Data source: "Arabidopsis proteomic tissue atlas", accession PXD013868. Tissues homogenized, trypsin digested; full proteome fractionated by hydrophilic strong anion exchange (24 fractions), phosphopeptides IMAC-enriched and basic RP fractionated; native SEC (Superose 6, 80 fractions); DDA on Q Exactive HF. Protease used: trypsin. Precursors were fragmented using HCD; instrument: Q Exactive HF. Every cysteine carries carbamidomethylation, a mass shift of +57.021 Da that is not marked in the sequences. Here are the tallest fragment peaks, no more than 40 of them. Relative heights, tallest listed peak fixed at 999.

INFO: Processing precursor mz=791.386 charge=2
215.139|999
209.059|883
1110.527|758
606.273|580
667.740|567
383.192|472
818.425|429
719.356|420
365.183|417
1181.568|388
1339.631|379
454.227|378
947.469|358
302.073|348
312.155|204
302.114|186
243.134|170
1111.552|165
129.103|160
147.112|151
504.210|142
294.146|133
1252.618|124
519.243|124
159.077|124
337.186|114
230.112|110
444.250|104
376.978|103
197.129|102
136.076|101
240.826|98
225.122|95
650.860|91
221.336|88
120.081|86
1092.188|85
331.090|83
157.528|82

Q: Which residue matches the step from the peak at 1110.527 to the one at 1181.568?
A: Between the peaks lies a gap of 71.041, matching alanine (A), for which the residue mass is 71.037.

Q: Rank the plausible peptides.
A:
* EISAAYEVLSDEQK (firm, 99%)

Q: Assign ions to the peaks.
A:
129.103 y1-H2O
136.076 imm(Y)
147.112 y1
159.077 int. SA
215.139 a2
225.122 b2-H2O
230.112 int. SAA
243.134 b2
312.155 b3-H2O
383.192 b4-H2O
454.227 b5-H2O
519.243 y4
606.273 y5
719.356 y6
818.425 y7
947.469 y8
1110.527 y9
1181.568 y10
1252.618 y11
1339.631 y12